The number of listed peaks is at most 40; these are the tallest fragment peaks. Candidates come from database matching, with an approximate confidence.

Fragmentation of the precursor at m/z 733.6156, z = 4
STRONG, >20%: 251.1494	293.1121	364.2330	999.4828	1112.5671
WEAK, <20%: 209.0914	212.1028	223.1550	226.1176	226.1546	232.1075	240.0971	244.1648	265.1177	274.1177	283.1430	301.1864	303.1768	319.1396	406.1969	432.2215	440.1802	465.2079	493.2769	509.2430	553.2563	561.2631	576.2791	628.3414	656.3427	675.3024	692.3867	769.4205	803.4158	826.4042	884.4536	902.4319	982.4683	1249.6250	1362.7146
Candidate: [Carbamidomethyl]-FNKEQQNAFYEILHLPNLNEEQR
Probability correct: 0.70
Precursor neutral mass: 2930.433 Da
Identified fragments:
212.1028: int PN
223.1550: int LH-CO
251.1494: int LH
265.1177: int YE-CO
293.1121: int YE
303.1768: y2
319.1396: b2
364.2330: int ILH
406.1969: int YEI
432.2215: y3
440.1802: int FYE
465.2079: b7-NH3^2
493.2769: int EILH
509.2430: b8^2
561.2631: y4
576.2791: b4
675.3024: y5
884.4536: y14^2
902.4319: y7
999.4828: y8
1112.5671: y9
1249.6250: y10
1362.7146: y11

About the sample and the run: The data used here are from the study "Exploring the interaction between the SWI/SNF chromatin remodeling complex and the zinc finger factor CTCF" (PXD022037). The sample was obtained from Homo sapiens. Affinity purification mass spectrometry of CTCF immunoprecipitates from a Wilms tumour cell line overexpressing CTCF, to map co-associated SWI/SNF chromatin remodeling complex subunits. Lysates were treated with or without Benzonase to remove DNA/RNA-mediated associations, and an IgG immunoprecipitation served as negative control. Lysates (±Benzonase) immunoprecipitated with anti-CTCF or IgG, protein A magnetic beads, on-bead reduction, alkylation and trypsin digestion; nanoLC C18 on Q Exactive, positive mode, data-dependent top 5 HCD; searched against SWI/SNF subunit database. The sample: strain: WiT49; material: cell lysate immunoprecipitate; genotype: CTCF overexpression; treatment: anti-CTCF immunoprecipitation; lysate pretreatment: none. The proteins underwent trypsin digestion. Acquisition details: instrument Q Exactive HF, fragmentation HCD.